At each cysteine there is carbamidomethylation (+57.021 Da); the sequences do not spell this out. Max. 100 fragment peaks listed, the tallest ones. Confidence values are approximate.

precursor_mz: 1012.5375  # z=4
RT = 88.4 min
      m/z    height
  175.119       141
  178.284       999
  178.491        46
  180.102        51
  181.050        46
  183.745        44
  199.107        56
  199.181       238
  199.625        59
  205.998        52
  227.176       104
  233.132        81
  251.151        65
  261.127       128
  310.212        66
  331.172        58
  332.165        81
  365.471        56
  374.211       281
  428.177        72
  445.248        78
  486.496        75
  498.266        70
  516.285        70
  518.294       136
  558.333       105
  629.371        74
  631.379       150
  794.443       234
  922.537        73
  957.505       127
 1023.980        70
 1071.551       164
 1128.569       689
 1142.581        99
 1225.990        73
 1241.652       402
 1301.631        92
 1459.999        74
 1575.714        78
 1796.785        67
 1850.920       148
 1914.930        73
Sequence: LLM[Oxidation]LAAQNILNPKDGKPVVTPSQDM[Oxidation]VLGNYYLTLER
Estimated probability: 0.45
Close rivals: ILM[Oxidation]LAAQNILNPKDGKPVVTPSQDM[Oxidation]VLGNYYLTLER (0.45)
I/L variants: identical fragment masses.
Observed mass: 4046.121 Da
Fragment ions, taking the likeliest candidate: 1128.569 [y9+] | 1241.652 [y10+] | 374.211 [b3+] | 199.181 [a2+] | 794.443 [y6+] | 1071.551 [y8+] | 631.379 [y5+] | 1850.920 [y16-CH4SO+] | 175.119 [y1+] | 518.294 [y4+] | 261.127 [LM[Oxidation] internal] | 957.505 [y7+] | 558.333 [b5+] | 227.176 [b2+] | 332.165 [M[Oxidation]LA internal] | 233.132 [LM[Oxidation]-CO internal] | 445.248 [LM[Oxidation]LA internal] | 629.371 [b6+] | 1914.930 [y16+] | 428.177 [PSQD internal] | 310.212 [b3-CH4SO+] | 199.107 [TP internal]

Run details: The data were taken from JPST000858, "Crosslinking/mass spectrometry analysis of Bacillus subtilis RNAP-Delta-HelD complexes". Sulfo-SDA photo-crosslinking, SDS-PAGE band excision, in-gel digestion, StageTip desalting; 10% injected directly, 90% SEC-fractionated (Superdex Peptide); C18 nanoLC, Orbitrap Fusion Lumos DDA, HCD, charge 3-7+. Sample details: organism: Bacillus subtilis; material: purified RNA polymerase complex; genotype: RNAP from helD and rpoE (delta) deletion strain; treatment: none (RNAP alone); extract: unfractionated digest (10%). Cleavage enzyme: trypsin. Acquisition instrument: Orbitrap Fusion Lumos.